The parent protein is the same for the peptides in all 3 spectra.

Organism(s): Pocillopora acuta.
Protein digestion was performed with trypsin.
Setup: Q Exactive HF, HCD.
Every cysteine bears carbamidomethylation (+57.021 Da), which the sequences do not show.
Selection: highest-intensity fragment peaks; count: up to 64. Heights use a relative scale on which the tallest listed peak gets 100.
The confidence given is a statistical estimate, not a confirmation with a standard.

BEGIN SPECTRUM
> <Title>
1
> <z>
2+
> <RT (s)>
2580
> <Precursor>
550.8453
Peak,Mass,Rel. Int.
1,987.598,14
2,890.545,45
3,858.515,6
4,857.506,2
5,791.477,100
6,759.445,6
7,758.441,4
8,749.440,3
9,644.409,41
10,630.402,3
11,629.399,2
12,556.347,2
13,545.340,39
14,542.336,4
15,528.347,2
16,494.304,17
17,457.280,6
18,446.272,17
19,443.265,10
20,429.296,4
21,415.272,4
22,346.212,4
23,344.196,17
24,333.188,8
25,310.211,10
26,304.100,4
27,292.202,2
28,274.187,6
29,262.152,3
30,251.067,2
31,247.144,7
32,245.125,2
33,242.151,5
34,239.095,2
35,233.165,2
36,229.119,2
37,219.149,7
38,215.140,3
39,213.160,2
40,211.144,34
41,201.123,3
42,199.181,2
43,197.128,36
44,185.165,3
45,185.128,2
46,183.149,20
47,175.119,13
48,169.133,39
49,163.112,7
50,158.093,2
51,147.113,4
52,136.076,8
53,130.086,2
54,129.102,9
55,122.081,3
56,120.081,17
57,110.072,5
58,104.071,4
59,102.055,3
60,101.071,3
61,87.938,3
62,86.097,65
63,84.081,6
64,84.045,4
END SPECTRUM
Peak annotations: 86.097: L/I immonium; 120.081: F immonium; 158.093: y1-NH3; 169.133: int. PV-CO; 175.119: y1; 183.149: a2; 185.128: int. LA; 185.165: int. VL-CO; 197.128: int. PV; 211.144: b2; 213.160: int. VL; 219.149: int. VF-CO; 245.125: y2-NH3; 247.144: int. VF; 262.152: y2; 292.202: b3-H2O; 310.211: b3; 333.188: y3; 344.196: int. PVF; 346.212: int. VFV; 443.265: int. PVFV; 446.272: y4; 457.280: b4; 494.304: y9++; 542.336: parent-NH3++; 545.340: y5; 556.347: b5; 644.409: y6; 791.477: y7; 890.545: y8; 987.598: y9
Putative peptide: LPVFVVLASR, 99%
Another precursor seems to contribute: GAIVELLLDR, charge 2, m/z 549.83; its peaks: 242.151: b3; 629.399: y5; 758.441: y6; 857.506: y7

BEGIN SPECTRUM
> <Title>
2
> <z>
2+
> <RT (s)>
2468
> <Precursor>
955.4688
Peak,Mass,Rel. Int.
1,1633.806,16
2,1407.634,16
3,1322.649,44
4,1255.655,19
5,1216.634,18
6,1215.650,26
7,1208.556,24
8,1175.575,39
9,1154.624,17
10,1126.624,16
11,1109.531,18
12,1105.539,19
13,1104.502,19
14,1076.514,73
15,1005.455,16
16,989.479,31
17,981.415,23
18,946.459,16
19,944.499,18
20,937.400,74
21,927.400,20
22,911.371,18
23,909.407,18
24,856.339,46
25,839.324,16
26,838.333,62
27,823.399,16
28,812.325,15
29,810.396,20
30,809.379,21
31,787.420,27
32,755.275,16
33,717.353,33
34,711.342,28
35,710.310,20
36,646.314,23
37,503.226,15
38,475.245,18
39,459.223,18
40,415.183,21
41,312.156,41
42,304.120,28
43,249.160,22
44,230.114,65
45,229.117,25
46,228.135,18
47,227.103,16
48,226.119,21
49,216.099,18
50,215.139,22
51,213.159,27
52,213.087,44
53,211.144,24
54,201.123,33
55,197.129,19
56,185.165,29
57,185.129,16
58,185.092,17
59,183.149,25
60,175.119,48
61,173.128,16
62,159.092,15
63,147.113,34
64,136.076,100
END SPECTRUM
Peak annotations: 136.076: Y immonium; 159.092: W immonium; 175.119: y1; 249.160: a2; 312.156: int. PDV; 459.223: int. PDVF; 475.245: y3; 717.353: b6-H2O; 787.420: y7; 946.459: parent-H2O++; 989.479: y9; 1076.514: y10; 1175.575: y11; 1322.649: y12; 1633.806: y15
Putative peptide: IYPDVFVSSDGGVVWNR, 90%

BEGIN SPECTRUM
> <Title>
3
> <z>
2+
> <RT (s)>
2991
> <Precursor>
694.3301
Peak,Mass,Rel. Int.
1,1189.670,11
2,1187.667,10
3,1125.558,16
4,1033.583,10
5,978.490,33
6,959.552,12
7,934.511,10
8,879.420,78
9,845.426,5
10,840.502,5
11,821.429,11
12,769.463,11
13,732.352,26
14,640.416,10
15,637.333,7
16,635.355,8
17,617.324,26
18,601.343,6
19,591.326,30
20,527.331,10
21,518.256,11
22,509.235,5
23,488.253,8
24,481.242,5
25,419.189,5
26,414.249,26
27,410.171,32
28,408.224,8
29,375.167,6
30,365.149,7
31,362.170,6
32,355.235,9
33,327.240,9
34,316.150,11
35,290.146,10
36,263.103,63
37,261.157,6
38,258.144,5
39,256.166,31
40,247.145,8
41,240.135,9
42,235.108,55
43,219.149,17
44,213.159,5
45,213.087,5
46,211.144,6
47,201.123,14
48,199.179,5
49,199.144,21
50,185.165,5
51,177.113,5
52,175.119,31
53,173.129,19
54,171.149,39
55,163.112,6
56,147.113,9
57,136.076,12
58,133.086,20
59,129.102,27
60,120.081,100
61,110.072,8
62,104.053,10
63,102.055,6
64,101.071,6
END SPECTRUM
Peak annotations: 102.055: E immonium; 120.081: F immonium; 171.149: int. VV-CO; 175.119: y1; 199.144: int. VV; 219.149: int. FV-CO; 235.108: a2; 247.145: int. FV; 263.103: b2; 290.146: y2; 362.170: int. VFD; 410.171: b3; 419.189: y3; 481.242: a4; 509.235: b4; 518.256: y4; 617.324: y5; 732.352: y6; 879.420: y7; 978.490: y8; 1125.558: y9
Putative peptide: DFFVFDVVEDR, 99%

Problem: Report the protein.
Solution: Sortilin-related receptor (PMEA_00004050, A0AAU9WHT0, Pocillopora meandrina).